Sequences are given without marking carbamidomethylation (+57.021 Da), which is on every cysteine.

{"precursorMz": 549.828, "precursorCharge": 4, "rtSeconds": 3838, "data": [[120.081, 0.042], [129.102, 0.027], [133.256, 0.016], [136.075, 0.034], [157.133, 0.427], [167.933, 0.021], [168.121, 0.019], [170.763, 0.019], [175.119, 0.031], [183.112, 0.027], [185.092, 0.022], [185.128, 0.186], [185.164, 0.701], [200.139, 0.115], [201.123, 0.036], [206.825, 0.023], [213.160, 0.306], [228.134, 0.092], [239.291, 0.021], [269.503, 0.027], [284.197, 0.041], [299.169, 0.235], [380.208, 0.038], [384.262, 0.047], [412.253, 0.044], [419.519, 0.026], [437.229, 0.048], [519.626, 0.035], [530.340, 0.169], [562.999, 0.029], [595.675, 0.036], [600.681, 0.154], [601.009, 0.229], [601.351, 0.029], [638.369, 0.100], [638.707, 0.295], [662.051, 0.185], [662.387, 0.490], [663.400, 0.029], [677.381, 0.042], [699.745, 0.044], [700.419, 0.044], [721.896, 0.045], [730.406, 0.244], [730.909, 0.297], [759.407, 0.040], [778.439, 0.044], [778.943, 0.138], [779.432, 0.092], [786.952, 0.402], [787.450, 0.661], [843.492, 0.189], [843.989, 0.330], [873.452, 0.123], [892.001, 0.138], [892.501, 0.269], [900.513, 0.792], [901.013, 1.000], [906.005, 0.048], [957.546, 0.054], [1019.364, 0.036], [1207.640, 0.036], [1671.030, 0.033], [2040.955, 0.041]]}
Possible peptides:
  VLAINILGRFLLNNDKNIR [high]
Chemical formula: C99H170N30O26 | Explained intensity: 78% | Backbone bonds with an ion: 11 of 18 | Source protein: AP-1 complex subunit gamma-1 (AP1G1, O43747) | Taxon: Homo sapiens | Order taken from the database: G8-L12, N14-D15, K16-I18
Peak labels: 120.081 imm F, 157.133 LA-CO internal, 175.119 y1, 185.128 LA internal, 185.164 a2, 200.139 IN-CO internal, 213.160 b2, 228.134 IN internal, 284.197 b3, 299.169 AIN internal, 380.208 y6++, 412.253 LAIN internal, 437.229 y7++, 530.340 y4, 600.681 y15+++, 638.369 y16+++, 662.051 y17+++, 699.745 y18+++, 721.896 y12-NH3++, 730.406 y12++, 730.909 y12++ iso1, 759.407 y6, 778.439 y13-NH3++, 786.952 y13++, 787.450 y13++ iso1, 843.492 y14++, 843.989 y14++ iso1, 873.452 y7, 892.001 y15-NH3++, 892.501 y15-NH3++ iso1, 900.513 y15++, 901.013 y15++ iso1

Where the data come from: Material from Homo sapiens was analysed. The proteins had been digested by trypsin. Frag. method: HCD.